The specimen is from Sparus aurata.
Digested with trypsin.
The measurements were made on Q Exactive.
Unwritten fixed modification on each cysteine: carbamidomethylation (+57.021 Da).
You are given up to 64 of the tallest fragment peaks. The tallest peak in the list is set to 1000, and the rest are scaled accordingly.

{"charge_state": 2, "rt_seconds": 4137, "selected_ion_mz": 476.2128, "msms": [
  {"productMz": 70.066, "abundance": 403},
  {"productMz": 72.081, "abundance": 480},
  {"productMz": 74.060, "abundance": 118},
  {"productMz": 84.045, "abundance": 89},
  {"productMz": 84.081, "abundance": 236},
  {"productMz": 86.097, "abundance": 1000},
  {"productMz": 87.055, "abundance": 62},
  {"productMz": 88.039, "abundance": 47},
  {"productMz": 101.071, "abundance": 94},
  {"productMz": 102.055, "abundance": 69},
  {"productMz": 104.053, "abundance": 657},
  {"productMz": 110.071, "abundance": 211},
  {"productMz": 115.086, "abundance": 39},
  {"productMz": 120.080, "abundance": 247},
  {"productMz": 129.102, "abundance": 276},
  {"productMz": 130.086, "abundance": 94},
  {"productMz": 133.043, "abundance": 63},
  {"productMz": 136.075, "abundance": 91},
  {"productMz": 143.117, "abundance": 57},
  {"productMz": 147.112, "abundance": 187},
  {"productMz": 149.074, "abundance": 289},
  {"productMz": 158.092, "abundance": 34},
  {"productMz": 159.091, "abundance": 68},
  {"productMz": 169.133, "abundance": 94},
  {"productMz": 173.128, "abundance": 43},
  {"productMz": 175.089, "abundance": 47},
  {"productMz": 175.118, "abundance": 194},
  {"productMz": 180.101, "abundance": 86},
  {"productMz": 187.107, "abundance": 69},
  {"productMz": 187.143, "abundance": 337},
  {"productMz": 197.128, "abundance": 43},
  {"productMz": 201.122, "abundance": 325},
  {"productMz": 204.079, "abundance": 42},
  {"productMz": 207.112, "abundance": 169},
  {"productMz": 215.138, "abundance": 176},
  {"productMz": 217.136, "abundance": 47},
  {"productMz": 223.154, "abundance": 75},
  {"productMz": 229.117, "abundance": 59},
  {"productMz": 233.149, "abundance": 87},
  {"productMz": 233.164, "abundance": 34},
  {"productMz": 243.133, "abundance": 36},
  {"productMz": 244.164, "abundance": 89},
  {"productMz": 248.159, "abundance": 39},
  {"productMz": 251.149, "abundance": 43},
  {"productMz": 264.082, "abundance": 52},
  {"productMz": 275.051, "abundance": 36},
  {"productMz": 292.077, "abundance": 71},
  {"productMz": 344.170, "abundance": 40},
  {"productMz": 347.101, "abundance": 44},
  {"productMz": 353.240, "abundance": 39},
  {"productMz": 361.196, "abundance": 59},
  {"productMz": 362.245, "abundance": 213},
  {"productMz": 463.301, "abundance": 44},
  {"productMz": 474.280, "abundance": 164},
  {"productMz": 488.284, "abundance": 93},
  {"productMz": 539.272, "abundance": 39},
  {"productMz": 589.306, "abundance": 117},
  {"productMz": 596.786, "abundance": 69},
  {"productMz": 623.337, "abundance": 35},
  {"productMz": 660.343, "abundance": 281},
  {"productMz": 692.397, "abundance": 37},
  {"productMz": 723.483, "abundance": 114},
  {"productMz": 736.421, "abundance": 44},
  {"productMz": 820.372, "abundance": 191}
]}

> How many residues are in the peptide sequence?
7 residues long.

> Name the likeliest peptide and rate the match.
MCADLWR
Confidence: 99%

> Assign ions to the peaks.
86.097 (immonium L/I), 104.053 (immonium M), 660.343 (y5), 175.118 (y1), 820.372 (y6), 474.280 (y3), 589.306 (y4), 292.077 (b2), 159.091 (immonium W), 133.043 (immonium C(cam)), 361.196 (y2), 264.082 (a2), 88.039 (immonium D), 347.101 (CAD internal), 344.170 (y2-NH3), 158.092 (y1-NH3)

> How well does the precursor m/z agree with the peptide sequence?
The m/z calculates to 476.2124, so the error is +0.8 ppm.

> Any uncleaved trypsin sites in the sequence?
No.